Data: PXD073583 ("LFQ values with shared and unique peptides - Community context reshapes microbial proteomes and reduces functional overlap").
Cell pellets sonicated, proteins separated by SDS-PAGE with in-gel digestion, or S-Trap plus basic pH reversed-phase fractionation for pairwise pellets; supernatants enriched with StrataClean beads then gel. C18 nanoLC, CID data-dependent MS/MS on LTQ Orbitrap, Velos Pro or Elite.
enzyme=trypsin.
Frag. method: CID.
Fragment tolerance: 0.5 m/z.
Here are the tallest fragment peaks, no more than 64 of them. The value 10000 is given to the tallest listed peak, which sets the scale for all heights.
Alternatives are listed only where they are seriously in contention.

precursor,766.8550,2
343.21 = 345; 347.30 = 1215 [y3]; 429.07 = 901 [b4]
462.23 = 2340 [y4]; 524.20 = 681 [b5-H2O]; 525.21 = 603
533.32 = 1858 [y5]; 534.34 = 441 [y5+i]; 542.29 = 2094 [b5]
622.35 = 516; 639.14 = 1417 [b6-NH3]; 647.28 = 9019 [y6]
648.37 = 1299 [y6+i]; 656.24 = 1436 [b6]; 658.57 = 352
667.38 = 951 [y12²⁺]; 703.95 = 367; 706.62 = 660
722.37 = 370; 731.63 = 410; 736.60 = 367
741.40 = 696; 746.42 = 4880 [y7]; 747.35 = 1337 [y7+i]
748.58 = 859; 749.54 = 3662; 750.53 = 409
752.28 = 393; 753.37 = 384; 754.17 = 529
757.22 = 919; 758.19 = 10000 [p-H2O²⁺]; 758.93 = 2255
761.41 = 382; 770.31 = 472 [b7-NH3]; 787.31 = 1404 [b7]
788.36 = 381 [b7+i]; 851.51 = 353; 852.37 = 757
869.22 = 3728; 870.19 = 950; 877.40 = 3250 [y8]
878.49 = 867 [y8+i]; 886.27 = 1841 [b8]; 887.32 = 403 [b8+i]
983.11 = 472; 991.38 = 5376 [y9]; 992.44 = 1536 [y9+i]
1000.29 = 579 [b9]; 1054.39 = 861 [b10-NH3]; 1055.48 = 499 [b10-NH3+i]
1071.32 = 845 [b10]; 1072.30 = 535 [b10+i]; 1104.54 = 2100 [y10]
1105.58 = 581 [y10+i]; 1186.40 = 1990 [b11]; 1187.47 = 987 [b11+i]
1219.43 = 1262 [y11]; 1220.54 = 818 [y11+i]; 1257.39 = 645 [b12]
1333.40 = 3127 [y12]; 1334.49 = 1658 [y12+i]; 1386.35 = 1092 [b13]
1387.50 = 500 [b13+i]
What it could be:
1) AQNDLNMVNADAEK: 99%
PTMs: none | Chemical formula: C61H101N19O25S | Precursor mass error: +1.2 ppm | Share of listed intensity explained: 78% | Protein match: Beta-glucosidase (SAMN02745229_00733, A0A1M5U735) | Position in protein: 728-741 | Precursor neutral mass: 1531.695 Da | Residues whose order the peaks leave open: A1-Q2